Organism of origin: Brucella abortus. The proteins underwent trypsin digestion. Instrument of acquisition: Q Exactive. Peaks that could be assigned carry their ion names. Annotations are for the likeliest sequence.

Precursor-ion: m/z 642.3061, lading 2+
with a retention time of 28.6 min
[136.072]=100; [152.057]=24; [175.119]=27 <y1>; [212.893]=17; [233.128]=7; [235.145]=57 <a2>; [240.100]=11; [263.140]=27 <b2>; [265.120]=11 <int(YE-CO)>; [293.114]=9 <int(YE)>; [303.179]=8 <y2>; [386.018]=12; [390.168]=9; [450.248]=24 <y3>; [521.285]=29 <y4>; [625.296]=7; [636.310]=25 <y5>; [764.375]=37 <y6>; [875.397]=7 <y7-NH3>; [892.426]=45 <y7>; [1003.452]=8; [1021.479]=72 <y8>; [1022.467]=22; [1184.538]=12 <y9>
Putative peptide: VYEQQDAFQR, probability 99%
Chemical formula: C56H82N16O19
Calculated monoisotopic mass: 1282.5942 Da
Explained intensity: 64%
Bonds covered: 9 of 9
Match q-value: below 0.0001
Residues whose order the peaks leave open: none